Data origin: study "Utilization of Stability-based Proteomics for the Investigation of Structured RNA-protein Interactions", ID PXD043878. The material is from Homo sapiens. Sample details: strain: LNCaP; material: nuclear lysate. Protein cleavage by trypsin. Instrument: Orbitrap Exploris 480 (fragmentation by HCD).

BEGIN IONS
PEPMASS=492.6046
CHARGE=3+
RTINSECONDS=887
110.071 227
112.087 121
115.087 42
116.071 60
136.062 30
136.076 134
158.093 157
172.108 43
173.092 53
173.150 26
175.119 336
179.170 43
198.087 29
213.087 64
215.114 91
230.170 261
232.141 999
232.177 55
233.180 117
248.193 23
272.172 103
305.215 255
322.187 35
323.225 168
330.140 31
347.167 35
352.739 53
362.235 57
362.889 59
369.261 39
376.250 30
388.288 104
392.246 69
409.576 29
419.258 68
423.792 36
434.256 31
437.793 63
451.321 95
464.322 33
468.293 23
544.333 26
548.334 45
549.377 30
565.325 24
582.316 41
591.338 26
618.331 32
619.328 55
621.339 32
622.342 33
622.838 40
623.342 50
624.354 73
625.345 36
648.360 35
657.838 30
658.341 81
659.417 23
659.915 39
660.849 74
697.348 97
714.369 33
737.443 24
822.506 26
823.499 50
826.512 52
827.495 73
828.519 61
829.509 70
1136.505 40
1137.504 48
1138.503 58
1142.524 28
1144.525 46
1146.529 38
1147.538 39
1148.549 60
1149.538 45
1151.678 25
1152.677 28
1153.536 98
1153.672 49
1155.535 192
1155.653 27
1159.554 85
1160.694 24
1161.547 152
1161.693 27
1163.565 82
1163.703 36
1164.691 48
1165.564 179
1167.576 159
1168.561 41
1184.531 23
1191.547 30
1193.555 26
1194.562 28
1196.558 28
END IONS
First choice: [TMTpro]-GGYDK[TMTpro]DGR (99%)
Modifications: a TMTpro tag on the N-terminus and a TMTpro tag on K5
Chemical formula: C51[13C]14H104N14[15N]4O20
Calculated monoisotopic mass: 1474.8025 Da
Precursor mass error: -7.1 ppm
Matched intensity: 34%
Bonds covered: 7 of 7
From protein: TATA-binding protein-associated factor 2N (TAF15, Q92804)
Protein positions: 188-195
Taxon: Homo sapiens
Measured neutral mass: 1474.792 Da
Matched peaks: 112.087 immonium R-NH3, 136.076 immonium Y, 158.093 y1-NH3, 175.119 y1, 215.114 y2-NH3, 232.141 y2, 305.215 whole tag, 330.140 y3-NH3, 347.167 y3, 362.235 b1, 419.258 b2, 565.325 b5++, 582.316 b3, 622.838 b6++, 623.342 b6++ M+1, 697.348 b4